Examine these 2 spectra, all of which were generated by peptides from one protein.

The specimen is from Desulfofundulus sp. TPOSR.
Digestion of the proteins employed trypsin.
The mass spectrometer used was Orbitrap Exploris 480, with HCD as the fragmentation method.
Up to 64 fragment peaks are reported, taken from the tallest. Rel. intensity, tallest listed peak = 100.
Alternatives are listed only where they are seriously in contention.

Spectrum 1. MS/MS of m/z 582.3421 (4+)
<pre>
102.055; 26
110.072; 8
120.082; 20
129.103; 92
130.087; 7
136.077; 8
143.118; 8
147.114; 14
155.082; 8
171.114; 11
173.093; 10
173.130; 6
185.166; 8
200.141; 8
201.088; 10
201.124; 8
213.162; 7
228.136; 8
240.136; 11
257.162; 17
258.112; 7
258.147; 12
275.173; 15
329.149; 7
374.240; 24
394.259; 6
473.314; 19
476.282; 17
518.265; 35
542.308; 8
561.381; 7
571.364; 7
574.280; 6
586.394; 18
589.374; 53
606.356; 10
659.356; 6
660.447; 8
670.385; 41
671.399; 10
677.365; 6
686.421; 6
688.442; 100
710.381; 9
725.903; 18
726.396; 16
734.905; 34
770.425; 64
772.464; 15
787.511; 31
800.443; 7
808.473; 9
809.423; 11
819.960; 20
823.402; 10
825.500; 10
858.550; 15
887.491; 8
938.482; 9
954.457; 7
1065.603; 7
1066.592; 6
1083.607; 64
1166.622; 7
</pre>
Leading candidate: KFSIIVVAEGAKPVDGELVVQK
Confidence: 0.99
Alternatives: n/a
Marked peaks: imm(E) 102.06 | imm(F) 120.08 | y1-H2O+ 129.10 | y1-NH3+ 130.09 | VA-CO internal 143.12 | y1+ 147.11 | VA internal 171.11 | AE-CO internal 173.09 | SI-CO internal 173.13 | IV-CO internal 185.17 | AK internal 200.14 | AE internal 201.09 | SI internal 201.12 | IV internal 213.16 | VQ internal 228.14 | y2-H2O+ 257.16 | AEG internal 258.11 | y2-NH3+ 258.15 | y2+ 275.17 | AEGA internal 329.15 | y3+ 374.24 | b7++ 394.26 | y4+ 473.31 | y10++ 542.31 | a5+ 561.38 | b5-H2O+ 571.36 | y5+ 586.39 | b5+ 589.37 | y11++ 606.36 | a6+ 660.45 | y13++ 670.39 | b6+ 688.44 | y14-H2O++ 725.90 | y14-NH3++ 726.40 | y14++ 734.91 | y15++ 770.43 | y7+ 772.46 | b7+ 787.51 | y16++ 819.96 | b8+ 858.55 | y8+ 887.49 | y10-H2O+ 1065.60 | y10-NH3+ 1066.59 | y10+ 1083.61

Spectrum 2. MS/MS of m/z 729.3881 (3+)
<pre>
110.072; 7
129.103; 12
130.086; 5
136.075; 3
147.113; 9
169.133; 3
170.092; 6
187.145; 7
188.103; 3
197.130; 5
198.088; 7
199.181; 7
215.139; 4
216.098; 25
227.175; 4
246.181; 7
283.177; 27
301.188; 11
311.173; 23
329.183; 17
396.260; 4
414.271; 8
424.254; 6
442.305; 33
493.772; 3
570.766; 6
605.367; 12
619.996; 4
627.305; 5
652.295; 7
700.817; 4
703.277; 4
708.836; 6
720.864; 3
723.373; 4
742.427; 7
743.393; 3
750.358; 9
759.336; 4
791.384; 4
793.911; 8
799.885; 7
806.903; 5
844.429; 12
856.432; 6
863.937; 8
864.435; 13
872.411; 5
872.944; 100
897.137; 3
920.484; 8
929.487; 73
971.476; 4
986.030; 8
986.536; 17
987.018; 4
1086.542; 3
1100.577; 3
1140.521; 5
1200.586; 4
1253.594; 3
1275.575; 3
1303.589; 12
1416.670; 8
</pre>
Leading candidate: GGTILGTTNRDNPFHYPVVK
Confidence: 0.99
Alternatives: n/a
Marked peaks: imm(H) 110.07 | y1-H2O+ 129.10 | y1-NH3+ 130.09 | imm(Y) 136.08 | y1+ 147.11 | PV-CO internal 169.13 | TI-CO internal 187.15 | a3+ 188.10 | PV internal 197.13 | b3-H2O+ 198.09 | IL-CO internal 199.18 | TI internal 215.14 | b3+ 216.10 | IL internal 227.18 | y2+ 246.18 | a4+ 301.19 | b4-H2O+ 311.17 | b4+ 329.18 | b5-H2O+ 424.25 | y4+ 442.31 | y8++ 493.77 | y5+ 605.37 | prec-H2O+++ 723.37 | y6+ 742.43 | y12++ 743.39 | b15++ 791.38 | y13++ 793.91 | y14++ 844.43 | y15-H2O++ 863.94 | y15-NH3++ 864.44 | y15++ 872.94 | y16-H2O++ 920.48 | y16++ 929.49 | y17++ 986.03 | y8+ 986.54 | b11+ 1086.54 | y9+ 1100.58 | b12+ 1200.59

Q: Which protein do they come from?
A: ATP-dependent 6-phosphofructokinase (pfkA, A0A1M6DFJ2, Desulfofundulus thermosubterraneus).

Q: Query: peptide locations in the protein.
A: GGTILGTTNRDNPFHYPVVK (71-90), KFSIIVVAEGAKPVDGELVVQK (232-253).

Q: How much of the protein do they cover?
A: 42 out of 366 residues (11%).